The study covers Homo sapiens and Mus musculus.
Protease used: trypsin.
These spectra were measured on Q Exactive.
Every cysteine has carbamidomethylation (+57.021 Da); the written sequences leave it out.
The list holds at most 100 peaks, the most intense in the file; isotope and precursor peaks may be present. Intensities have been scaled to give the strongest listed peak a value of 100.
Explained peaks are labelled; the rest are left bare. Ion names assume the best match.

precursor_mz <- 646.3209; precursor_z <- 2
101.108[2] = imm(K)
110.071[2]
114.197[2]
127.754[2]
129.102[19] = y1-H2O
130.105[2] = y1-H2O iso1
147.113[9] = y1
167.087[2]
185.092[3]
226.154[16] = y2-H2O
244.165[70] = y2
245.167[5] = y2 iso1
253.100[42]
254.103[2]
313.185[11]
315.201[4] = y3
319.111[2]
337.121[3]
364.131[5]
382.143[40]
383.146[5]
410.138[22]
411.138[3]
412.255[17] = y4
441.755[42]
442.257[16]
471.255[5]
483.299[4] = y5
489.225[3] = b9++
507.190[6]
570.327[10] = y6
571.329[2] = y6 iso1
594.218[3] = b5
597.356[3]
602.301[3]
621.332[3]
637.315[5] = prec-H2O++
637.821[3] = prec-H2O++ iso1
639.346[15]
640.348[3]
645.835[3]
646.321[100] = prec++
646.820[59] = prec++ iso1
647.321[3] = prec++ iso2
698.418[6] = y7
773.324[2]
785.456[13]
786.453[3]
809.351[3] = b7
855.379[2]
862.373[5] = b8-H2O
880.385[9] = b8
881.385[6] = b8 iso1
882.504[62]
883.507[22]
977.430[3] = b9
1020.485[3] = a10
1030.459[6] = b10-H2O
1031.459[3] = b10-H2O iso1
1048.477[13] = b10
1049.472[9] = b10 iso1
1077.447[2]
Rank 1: M(ox)PEPTKSAPAPK and a sodium ion in place of a proton (+21.982 Da), position not fixed by the fragments
Confidence: 0.90
Other candidates: nothing close
Protein: Histone H2B type 1-D (H2BC5, P58876); Location: 1-12; Neutral mass: 1290.627 Da